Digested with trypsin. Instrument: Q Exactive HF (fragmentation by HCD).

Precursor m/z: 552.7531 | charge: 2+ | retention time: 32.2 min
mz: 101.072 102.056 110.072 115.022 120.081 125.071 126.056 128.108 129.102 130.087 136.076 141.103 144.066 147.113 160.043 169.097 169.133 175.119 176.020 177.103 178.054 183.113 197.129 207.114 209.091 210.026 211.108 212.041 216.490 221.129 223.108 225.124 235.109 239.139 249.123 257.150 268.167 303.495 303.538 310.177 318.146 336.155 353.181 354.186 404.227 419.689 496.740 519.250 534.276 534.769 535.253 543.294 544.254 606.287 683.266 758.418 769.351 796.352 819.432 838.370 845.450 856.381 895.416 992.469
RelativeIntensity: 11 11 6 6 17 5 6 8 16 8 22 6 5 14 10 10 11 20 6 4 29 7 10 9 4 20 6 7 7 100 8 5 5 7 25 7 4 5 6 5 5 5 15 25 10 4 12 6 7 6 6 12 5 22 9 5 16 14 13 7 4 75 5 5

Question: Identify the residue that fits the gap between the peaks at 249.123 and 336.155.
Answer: Gap: 87.032 | Match: serine (S) | Residue mass: 87.032

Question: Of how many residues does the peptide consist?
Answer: Residue count: 9.

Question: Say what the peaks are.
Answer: 175.12 y1 | 404.23 y3 | 519.25 y4 | 606.29 y5 | 769.35 y6 | 856.38 y7 | 249.12 b2 | 336.16 b3 | 838.37 y7-H2O | 419.69 y7-H2O++ | 318.15 b3-H2O | 683.27 b6-H2O | 221.13 a2 | 207.11 internal FS-CO | 235.11 internal FS | 101.07 Q immonium | 120.08 F immonium | 136.08 Y immonium

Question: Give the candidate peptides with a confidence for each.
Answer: TFSYSDTQR (secure)